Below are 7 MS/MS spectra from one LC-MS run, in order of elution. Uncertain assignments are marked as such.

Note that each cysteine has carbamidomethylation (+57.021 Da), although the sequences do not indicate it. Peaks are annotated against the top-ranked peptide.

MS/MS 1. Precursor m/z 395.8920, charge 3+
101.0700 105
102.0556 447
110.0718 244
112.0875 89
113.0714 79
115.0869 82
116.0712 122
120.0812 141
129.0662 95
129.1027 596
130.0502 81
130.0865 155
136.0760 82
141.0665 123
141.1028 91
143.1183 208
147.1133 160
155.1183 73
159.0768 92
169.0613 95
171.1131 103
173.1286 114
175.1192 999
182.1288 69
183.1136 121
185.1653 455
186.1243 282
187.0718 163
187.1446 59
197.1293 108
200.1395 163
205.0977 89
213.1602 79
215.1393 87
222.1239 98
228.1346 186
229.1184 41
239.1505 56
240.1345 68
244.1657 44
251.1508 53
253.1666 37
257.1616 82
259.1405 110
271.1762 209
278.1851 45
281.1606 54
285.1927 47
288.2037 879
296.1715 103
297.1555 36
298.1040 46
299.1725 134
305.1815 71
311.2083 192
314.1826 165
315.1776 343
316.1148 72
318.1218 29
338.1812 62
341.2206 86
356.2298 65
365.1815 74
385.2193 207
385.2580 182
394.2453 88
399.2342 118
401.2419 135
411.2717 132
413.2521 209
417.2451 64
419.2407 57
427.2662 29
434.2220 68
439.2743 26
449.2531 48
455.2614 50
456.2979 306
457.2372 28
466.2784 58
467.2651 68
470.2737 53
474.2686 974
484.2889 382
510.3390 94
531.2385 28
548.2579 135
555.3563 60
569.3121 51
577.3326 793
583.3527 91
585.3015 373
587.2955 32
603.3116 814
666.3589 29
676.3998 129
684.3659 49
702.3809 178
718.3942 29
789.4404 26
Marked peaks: 101.07: immonium Q, 102.06: immonium E, 112.09: immonium R-NH3, 175.12: y1+, 186.12: b2+, 271.18: y2-NH3+, 288.20: y2+, 296.17: b3-H2O+, 297.16: b3-NH3+, 298.10: int. EGE-H2O, 299.17: int. QVA, 314.18: b3+, 316.11: int. EGE, 356.23: int. KQV, 385.22: b8++, 385.26: a4+, 399.23: y3-H2O+, 413.25: b4+, 417.25: y3+, 427.27: int. KQVA, 457.24: y4-NH3+, 466.28: b5-H2O+, 467.27: b5-NH3+, 474.27: y4+, 484.29: b5+, 583.35: b6+, 585.30: y5-H2O+, 603.31: y5+, 684.37: y6-H2O+, 702.38: y6+
Matches:
  GKQVAVEGELR (0.99)
Protein: Single-stranded DNA-binding protein (HMPREF9195_01977, A0AA87NPZ1)

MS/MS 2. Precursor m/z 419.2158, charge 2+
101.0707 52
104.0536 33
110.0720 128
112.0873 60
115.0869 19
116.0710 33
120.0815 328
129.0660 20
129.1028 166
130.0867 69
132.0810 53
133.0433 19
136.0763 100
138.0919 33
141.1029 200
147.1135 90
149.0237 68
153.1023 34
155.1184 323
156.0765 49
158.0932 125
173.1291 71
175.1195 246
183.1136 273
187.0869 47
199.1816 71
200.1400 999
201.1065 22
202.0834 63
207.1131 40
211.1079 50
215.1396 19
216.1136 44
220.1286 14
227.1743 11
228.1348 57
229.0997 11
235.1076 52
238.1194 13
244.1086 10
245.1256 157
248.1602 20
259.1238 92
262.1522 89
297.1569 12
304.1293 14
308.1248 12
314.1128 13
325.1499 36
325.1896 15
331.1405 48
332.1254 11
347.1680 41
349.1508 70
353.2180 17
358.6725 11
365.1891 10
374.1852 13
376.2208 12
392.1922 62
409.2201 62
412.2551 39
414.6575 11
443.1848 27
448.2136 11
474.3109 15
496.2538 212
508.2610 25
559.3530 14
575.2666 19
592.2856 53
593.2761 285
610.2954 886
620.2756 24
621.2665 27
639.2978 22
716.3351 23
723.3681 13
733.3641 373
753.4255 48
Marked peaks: 101.07: a1+, 112.09: immonium R-NH3, 136.08: immonium Y, 158.09: y1-NH3+, 175.12: y1+, 200.14: a2+, 202.08: int. NS, 207.11: int. YA-CO, 211.11: b2-NH3+, 228.13: b2+, 235.11: int. YA, 325.15: b3-NH3+, 392.19: y3-NH3+, 409.22: y3+, 496.25: y4+, 592.29: y5-H2O+, 610.30: y5+
Matches:
  QVNSYAR (0.60)

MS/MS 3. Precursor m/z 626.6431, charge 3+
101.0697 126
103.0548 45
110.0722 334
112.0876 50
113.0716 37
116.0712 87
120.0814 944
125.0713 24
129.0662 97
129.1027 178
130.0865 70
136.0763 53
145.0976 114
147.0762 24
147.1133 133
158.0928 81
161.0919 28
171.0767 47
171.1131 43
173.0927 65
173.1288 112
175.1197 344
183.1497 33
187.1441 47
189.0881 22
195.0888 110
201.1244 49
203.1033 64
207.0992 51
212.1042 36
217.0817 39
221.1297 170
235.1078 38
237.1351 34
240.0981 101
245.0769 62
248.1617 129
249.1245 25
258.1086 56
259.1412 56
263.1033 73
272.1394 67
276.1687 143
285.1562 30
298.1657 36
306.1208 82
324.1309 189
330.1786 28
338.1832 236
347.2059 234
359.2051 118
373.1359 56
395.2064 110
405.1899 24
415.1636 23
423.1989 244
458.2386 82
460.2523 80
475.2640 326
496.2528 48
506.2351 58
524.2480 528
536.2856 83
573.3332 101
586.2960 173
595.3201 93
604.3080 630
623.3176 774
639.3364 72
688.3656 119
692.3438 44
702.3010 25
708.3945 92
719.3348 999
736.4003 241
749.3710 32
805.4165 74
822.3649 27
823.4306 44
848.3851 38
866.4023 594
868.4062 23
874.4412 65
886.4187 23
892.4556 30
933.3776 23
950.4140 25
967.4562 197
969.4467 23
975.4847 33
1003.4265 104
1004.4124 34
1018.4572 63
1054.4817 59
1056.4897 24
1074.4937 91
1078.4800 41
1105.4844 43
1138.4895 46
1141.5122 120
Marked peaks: nothing assigned
Matches: no peptide assigned

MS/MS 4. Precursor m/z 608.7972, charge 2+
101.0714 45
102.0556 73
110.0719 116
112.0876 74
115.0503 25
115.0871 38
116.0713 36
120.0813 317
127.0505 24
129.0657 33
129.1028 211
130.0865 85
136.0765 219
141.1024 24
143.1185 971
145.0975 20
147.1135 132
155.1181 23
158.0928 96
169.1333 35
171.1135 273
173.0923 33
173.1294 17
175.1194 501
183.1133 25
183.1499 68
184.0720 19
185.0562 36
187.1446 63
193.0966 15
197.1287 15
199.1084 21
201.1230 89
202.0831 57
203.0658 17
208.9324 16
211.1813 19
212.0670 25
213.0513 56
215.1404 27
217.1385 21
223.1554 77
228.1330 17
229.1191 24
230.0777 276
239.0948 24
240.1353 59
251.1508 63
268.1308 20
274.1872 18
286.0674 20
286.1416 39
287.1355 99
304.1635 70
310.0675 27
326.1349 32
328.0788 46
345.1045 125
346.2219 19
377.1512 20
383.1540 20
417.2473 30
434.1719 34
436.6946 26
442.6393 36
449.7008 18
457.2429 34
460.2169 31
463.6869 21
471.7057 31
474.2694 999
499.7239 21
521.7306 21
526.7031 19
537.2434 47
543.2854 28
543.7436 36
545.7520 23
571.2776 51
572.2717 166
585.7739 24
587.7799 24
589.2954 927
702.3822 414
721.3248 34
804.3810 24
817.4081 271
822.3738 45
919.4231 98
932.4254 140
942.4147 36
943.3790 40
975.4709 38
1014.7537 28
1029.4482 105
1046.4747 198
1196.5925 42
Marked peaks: 102.06: immonium E, 112.09: immonium R-NH3, 143.12: a2+, 158.09: y1-NH3+, 171.11: b2+, 175.12: y1+, 268.13: b3-NH3+, 286.14: y5-H2O++, 287.14: y2-NH3+, 304.16: y2+, 571.28: y5-H2O+, 572.27: y5-NH3+, 589.30: y5+, 932.43: y8+, 1029.45: y9-NH3+, 1046.47: y9+
Matches:
  GLNEVDSPTER (0.50)

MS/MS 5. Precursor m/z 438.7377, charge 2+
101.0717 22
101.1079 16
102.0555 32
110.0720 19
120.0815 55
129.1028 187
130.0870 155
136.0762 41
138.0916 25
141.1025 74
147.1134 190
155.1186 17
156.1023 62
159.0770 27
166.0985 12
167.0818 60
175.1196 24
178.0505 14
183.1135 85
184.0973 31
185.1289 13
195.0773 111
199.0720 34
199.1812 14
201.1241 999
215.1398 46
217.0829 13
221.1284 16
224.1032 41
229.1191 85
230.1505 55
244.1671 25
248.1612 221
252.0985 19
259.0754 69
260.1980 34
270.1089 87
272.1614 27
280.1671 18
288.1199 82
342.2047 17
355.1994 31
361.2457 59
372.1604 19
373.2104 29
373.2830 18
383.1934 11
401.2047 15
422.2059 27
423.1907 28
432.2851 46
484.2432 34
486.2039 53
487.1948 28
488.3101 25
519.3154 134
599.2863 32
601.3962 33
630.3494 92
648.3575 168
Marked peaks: 101.11: immonium K, 102.06: immonium E, 129.10: y1-H2O+, 130.09: y1-NH3+, 147.11: y1+, 159.08: int. SA, 185.13: int. AL, 199.07: int. ES-H2O, 201.12: a2+, 215.14: int. LT, 217.08: int. ES, 229.12: b2+, 230.15: y2-H2O+, 248.16: y2+, 270.11: int. ESA-H2O, 272.16: int. SAL, 288.12: int. ESA, 361.25: y3+, 373.21: int. SALT, 401.20: int. LESA, 432.29: y4+, 519.32: y5+, 630.35: y6-H2O+, 648.36: y6+
Matches:
  DLESALTK (0.95)
Protein: Chromosomal replication initiator protein DnaA (dnaA, A0AA87TF78)

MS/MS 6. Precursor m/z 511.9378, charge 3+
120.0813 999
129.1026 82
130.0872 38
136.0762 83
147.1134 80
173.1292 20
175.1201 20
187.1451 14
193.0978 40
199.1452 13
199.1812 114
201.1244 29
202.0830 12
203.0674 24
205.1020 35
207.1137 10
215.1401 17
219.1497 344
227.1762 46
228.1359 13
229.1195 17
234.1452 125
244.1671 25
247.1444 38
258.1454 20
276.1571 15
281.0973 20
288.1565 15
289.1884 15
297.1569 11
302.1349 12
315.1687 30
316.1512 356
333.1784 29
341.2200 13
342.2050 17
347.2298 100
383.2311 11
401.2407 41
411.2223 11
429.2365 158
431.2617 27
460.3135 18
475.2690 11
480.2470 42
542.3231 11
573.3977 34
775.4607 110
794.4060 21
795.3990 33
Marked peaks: nothing assigned
Matches: unassigned

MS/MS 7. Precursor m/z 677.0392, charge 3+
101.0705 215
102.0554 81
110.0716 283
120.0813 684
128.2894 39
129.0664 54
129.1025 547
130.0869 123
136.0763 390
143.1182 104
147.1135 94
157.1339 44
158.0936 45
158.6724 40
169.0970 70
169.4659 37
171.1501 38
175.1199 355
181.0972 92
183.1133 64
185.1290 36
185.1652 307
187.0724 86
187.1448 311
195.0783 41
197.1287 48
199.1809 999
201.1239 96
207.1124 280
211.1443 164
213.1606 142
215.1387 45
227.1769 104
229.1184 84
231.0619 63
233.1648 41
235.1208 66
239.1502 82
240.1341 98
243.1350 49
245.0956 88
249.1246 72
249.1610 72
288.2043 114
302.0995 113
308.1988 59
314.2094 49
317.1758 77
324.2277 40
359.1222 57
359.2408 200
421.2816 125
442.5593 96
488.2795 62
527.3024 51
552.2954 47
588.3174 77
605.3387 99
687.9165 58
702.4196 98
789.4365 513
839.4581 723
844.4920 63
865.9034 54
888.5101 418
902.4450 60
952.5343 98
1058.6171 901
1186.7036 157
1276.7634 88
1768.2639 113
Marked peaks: nothing assigned
Matches: no peptide assigned
Part of the spectrum fits: LIDDAGEQKGIVSTLEALR, charge 3, m/z 676.71; its peaks: 175.12: y1+, 227.18: b2+, 288.20: y2+, 359.24: y3+, 488.28: y4+, 702.42: y6+, 888.51: y8+, 1058.62: y10+

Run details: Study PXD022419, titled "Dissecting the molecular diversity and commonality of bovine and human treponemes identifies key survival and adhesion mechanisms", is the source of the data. The sample: organism: Treponema sp. T19; material: cell pellet. For digestion, trypsin was used. MS used: Q Exactive.